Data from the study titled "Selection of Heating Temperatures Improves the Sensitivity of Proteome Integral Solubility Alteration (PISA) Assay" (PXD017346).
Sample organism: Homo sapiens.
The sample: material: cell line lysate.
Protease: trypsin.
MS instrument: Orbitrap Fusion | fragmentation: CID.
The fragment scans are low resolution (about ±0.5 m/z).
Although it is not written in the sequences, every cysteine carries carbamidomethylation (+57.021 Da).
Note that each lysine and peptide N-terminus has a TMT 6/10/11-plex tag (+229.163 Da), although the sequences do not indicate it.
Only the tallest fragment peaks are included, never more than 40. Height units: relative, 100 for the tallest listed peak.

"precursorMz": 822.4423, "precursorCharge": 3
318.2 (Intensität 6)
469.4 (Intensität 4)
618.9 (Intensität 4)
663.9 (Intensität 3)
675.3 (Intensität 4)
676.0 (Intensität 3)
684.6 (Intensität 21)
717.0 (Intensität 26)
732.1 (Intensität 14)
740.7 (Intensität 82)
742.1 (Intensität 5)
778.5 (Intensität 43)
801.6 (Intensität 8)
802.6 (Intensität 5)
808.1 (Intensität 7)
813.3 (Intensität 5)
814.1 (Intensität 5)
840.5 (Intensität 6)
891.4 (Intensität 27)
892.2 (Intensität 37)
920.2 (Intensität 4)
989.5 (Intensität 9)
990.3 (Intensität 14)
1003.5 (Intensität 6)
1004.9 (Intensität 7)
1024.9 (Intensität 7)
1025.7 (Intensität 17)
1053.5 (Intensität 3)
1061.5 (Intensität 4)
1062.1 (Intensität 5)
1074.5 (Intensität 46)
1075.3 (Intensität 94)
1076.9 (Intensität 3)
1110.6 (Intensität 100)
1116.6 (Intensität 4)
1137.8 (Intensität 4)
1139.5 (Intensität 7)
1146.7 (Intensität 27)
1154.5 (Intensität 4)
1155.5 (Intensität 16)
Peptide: TATESFASDPILYRPVAVALD
Posterior probability: 90%
PTMs: only the fixed ones
Formula: C109[13C]4H178N25[15N]O35
Calculated mass: 2464.3052 Da
Precursor mass error: -0.1 ppm
Intensity explained: 39%
Protein's organism: Homo sapiens
Specificity: one end was not made by the enzyme
Residues whose order the peaks leave open: T1-D9, P15-V16, L20-D21
Interpreted peaks: 318.2 -> y(3) +ALD, 684.6 -> y(7), 840.5 -> y(8) +R, 1003.5 -> y(9) +Y, 1116.6 -> y(10) +L, 663.9 -> y(12) 2+ +PI, 1139.5 -> b(9), 618.9 -> b(10) 2+ +P, 675.3 -> b(11) 2+ +I, 732.1 -> b(12) 2+ +L, 813.3 -> b(13) 2+ +Y, 891.4 -> b(14) 2+ +R, 989.5 -> b(16) 2+ +PV, 1024.9 -> b(17) 2+ +A, 1074.5 -> b(18) 2+ +V, 1110.6 -> b(19) 2+ +A